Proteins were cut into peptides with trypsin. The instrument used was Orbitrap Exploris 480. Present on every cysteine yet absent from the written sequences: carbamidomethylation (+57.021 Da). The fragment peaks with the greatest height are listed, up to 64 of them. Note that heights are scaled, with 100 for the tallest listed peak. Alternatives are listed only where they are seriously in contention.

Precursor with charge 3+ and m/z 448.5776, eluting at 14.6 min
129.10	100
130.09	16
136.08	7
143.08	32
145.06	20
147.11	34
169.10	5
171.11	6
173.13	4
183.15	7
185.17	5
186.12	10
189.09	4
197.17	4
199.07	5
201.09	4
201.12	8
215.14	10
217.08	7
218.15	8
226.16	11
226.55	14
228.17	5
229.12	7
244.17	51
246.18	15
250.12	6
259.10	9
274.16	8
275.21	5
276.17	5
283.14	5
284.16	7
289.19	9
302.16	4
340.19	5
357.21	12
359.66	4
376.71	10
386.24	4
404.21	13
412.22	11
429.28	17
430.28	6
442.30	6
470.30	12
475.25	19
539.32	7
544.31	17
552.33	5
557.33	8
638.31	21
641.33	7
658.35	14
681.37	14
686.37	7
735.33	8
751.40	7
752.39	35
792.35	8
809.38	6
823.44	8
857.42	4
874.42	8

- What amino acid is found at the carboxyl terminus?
  Lysine, i.e. K.

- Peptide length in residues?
  It has 12 residues.

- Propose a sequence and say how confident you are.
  {"KVEISENDGKPK": 0.99}

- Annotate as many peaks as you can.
  147.11 y1 | 244.17 y2 | 429.28 y4 | 215.14 y4(2+) | 544.31 y5 | 658.35 y6 | 874.42 y8 | 228.17 b2 | 357.21 b3 | 470.30 b4 | 557.33 b5 | 686.37 b6 | 129.10 y1-H2O | 130.09 y1-NH3 | 226.16 y2-H2O | 641.33 y6-NH3 | 857.42 y8-NH3 | 340.19 b3-NH3 | 539.32 b5-H2O | 442.30 a4
Likely co-fragmented peptide: SGNYADAAK [z=2] - 145.06 b2 | 218.15 y2 | 259.10 b3 | 289.19 y3 | 475.25 y5 | 638.31 y6 | 809.38 y8